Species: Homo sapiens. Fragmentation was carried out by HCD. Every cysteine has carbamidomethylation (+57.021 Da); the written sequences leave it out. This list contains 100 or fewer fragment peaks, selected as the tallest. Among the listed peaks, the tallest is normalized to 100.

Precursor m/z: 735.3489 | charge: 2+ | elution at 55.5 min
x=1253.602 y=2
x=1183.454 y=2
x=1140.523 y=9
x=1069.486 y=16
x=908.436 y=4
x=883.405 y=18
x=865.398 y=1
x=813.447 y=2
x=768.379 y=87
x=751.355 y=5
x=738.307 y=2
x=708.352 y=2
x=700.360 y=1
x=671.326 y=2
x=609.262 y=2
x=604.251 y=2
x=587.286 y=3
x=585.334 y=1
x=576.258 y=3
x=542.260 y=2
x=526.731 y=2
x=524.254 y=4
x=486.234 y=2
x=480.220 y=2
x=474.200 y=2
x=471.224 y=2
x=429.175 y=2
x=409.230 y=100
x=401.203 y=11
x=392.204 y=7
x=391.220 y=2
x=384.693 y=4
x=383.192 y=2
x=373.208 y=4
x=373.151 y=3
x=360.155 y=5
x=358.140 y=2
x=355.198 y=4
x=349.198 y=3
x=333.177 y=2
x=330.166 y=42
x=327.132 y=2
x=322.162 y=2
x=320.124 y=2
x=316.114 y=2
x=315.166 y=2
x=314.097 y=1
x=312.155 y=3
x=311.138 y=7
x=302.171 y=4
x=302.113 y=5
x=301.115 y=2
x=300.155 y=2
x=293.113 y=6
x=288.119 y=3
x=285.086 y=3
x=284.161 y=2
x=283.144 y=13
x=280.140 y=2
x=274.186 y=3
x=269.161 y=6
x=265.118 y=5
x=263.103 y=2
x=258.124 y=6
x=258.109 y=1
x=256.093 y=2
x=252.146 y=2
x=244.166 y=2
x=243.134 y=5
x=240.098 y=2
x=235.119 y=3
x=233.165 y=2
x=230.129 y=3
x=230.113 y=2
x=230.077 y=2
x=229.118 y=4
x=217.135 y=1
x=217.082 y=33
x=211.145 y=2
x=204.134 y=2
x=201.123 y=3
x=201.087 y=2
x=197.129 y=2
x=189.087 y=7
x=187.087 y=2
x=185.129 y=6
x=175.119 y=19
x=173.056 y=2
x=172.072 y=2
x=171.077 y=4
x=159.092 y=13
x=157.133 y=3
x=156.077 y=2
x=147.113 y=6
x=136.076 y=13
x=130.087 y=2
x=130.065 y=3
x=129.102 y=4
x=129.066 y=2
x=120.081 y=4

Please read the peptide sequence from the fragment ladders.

The precursor m/z of 735.3489 at charge 2+ translates to a neutral mass of 1468.683 Da.

Reading from the C-terminal end, the y series starts at water plus a proton (19.018):
y1 175.119: +156.101 = R
y3 409.230: +234.111 = a gap that fits A + Y, or F + S, or H + P (order open)
y4 524.254: +115.024 = D
y5 671.326: +147.072 = F
y6 768.379: +97.053 = P
y7 883.405: +115.026 = D
y8 1069.486: +186.081 = W
y9 1140.523: +71.037 = A
y10 1253.602: +113.079 = L/I
MH+ - last y ion: 216.09 = a gap that fits D + T, or E + S (order open)

b series | from N-terminus | start H+ (1.007):
b2 217.082: +216.075 = a gap that fits D + T, or E + S (order open)
b3 330.166: +113.084 = L/I
b4 401.203: +71.037 = A
b5 587.286: +186.083 = W

Putting the steps together: {216.075}LAWDPFD{234.111}R. This is not a full sequence. Read L as L or I.

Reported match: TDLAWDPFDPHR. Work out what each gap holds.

The gap of 216.075 is TD, calculated 216.075.
The gap of 234.111 is PH, calculated 234.112.
Calculated mass 1468.674 Da; observed 1468.683 Da.

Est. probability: 0.90
Interpreted peaks: 120.081: imm F | 157.133: internal LA-CO | 159.092: imm W | 175.119: y1 | 185.129: internal LA | 189.087: a2 | 201.123: internal DL-CO | 217.082: b2 | 229.118: internal DL | 230.129: internal AW-CO | 235.119: internal PH | 258.124: internal AW | 263.103: internal FD | 300.155: internal DLA | 302.113: internal WD | 302.171: a3 | 312.155: b3-H2O | 330.166: b3 | 360.155: internal DPF | 373.151: internal AWD | 373.208: a4 | 383.192: b4-H2O | 384.693: y6^2 | 391.220: y3-H2O | 392.204: y3-NH3 | 401.203: b4 | 409.230: y3 | 486.234: internal DLAW | 524.254: y4 | 526.731: y8-NH3^2 | 587.286: b5 | 671.326: y5 | 751.355: y6-NH3 | 768.379: y6 | 865.398: y7-H2O | 883.405: y7 | 1069.486: y8 | 1140.523: y9 | 1253.602: y10